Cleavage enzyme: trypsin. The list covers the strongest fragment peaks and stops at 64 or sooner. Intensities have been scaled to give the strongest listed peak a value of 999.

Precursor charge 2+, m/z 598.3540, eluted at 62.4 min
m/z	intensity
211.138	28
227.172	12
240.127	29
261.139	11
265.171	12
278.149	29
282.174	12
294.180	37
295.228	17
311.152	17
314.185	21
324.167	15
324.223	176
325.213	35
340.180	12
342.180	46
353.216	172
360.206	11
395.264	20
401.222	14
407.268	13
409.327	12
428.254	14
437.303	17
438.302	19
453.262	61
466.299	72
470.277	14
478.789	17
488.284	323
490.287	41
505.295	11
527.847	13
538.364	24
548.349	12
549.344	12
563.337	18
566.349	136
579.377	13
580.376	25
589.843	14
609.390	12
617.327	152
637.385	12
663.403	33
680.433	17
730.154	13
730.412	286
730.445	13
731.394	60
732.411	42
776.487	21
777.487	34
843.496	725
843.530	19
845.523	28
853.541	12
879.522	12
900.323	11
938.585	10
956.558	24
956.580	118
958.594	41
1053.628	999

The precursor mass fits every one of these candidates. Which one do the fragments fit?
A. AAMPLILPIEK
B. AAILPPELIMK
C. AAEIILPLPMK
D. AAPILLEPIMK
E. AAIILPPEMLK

Select D (AAPILLEPIMK). Matches among the b and y ions: 1 for A, 4 for B, 3 for C, 11 for D and 3 for E.

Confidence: 99%
Ions assigned: y(9) (1053.628) | y(7) (843.496) | y(4) (488.284) | y(6) (730.412) | internal-PIL (324.223) | b(4) (353.216) | y(5) (617.327) | internal-PILLE (566.349) | y(8) (956.580) | b(5) (466.299) | internal-PIM (342.180) | internal-PILLEP (663.403) | y(2) (278.149) | internal-APIL (395.264) | a(5) (438.302) | y(8)(2+) (478.789) | y(8)-NH3(2+) (470.277) | precursor-NH3(2+) (589.843) | b(6) (579.377) | internal-IL (227.172)